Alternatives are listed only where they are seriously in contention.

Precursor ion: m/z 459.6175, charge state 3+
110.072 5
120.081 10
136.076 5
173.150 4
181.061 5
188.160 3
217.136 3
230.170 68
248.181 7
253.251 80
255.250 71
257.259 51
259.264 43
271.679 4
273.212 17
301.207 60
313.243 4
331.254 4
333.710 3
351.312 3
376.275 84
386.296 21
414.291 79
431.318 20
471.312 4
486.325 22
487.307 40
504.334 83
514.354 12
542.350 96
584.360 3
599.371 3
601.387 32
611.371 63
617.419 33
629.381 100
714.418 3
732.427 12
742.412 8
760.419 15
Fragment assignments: 376.275 [y(1) +K(tmt)] | 504.334 [y(2) +Q] | 617.419 [y(3) +I] | 301.207 [b(1) +(tmt)-A] | 414.291 [b(2) +I] | 542.350 [b(3) +Q] | 629.381 [b(4) +S] | 760.419 [b(5) +M] | 486.325 [y(2)-H2O] | 487.307 [y(2)-NH3] | 611.371 [b(4)-H2O] | 742.412 [b(5)-H2O] | 273.212 [a(1)] | 386.296 [a(2)] | 514.354 [a(3)] | 601.387 [a(4)] | 732.427 [a(5)] | 230.170 [intact tag]
ID: (tmt)-AIQSMIQK(tmt) [near certain]
Calculated mass: 1375.8263 Da | Mass error: +3.2 ppm | Explained intensity: 71% | Backbone bonds with an ion: 7 of 7 | Source protein: Ubiquitin carboxyl-terminal hydrolase (KIW84_042275, A0A9D4XC05) | Residues: 204-211 | Protein's organism: Pisum sativum | Order not fixed by the main ion series: none

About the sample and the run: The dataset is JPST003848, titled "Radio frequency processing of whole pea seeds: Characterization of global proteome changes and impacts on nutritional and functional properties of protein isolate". Species of origin: Lathyrus oleraceus subsp. oleraceus. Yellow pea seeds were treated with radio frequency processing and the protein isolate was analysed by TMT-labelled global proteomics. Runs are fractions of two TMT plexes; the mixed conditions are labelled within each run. Experimental condition: material: seed protein isolate. Digestion of the proteins employed trypsin. For these measurements the instrument was Q Exactive.